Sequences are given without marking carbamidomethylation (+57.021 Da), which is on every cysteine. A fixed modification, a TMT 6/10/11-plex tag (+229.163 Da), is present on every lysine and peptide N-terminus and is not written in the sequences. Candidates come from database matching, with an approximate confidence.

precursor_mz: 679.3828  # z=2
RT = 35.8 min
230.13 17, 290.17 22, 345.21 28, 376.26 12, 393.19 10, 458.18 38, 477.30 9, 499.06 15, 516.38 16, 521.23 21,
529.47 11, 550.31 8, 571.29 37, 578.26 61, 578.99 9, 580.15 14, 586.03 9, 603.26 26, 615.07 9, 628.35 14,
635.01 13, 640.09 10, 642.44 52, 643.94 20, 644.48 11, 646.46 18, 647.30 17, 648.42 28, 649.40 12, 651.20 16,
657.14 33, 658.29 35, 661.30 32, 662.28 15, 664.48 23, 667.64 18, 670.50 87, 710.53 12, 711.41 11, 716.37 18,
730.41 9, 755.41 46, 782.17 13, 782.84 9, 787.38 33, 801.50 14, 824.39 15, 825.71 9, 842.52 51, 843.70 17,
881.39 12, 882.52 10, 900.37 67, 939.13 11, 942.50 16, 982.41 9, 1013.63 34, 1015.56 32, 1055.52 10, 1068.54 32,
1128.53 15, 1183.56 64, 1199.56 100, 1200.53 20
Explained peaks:
290.17,y2 +DR
516.38,y4 +PE
603.26,y5 +S
716.37,y6 +L
787.38,y7 +A
900.37,y8 +L
1013.63,y9 +L
345.21,b1 +D
458.18,b2 +L
571.29,b3 +L
642.44,b4 +A
755.41,b5 +L
842.52,b6 +S
1068.54,b8 +PE
1183.56,b9 +D
824.39,b6-H2O
670.50,prec-H2O++
843.70,b6 M+1
Assignment: DLLALSPEDR
Reliability: 99%
PTMs: only the fixed ones | Chemical formula: C56[13C]4H101N14[15N]O20 | Backbone bonds with an ion: 8 of 9 | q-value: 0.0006 | Protein: Probable ATP-dependent transporter SufC (sufC, P77499) | Protein's organism: Escherichia coli

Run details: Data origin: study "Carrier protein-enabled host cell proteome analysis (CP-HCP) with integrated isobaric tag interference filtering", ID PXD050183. The sample comes from Escherichia coli. Protein digestion was performed with trypsin. The instrument in this experiment was Orbitrap Fusion; ions were fragmented by CID. The fragment scans are low resolution (about ±0.5 m/z).